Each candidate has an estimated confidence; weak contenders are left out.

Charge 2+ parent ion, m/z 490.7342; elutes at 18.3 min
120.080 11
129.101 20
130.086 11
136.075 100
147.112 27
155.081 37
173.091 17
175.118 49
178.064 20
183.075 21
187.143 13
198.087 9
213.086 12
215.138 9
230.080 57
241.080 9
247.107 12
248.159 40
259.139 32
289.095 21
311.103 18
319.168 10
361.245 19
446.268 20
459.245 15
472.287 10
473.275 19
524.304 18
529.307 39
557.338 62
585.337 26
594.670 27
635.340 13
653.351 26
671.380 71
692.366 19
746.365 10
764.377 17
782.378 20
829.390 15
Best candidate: C(cam)QYPIGSR [95%]
Chemical formula: C41H65N13O13S | Calculated mass: 979.4546 Da | Explained intensity: 24% | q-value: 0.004 | Protein: EGF-like domain-containing protein (fbn-1, I6Z0I7) | Position in protein: 2526-2533 | Protein's organism: Caenorhabditis elegans | Precursor neutral mass: 979.454 Da
Fragment matches: {"y1+": 175.118, "y3+": 319.168, "y5+": 529.307, "y6+": 692.366, "b2+": 289.095, "immonium Y": 136.075}

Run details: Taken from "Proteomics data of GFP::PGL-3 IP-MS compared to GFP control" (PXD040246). Material from Caenorhabditis elegans was analysed. Recorded for this sample: material: embryos; treatment: heat stress (26 °C); extract: GFP-Trap immunoprecipitation. Protease for the digest: trypsin. MS2 spectra: HCD, acquired on Orbitrap Exploris 480.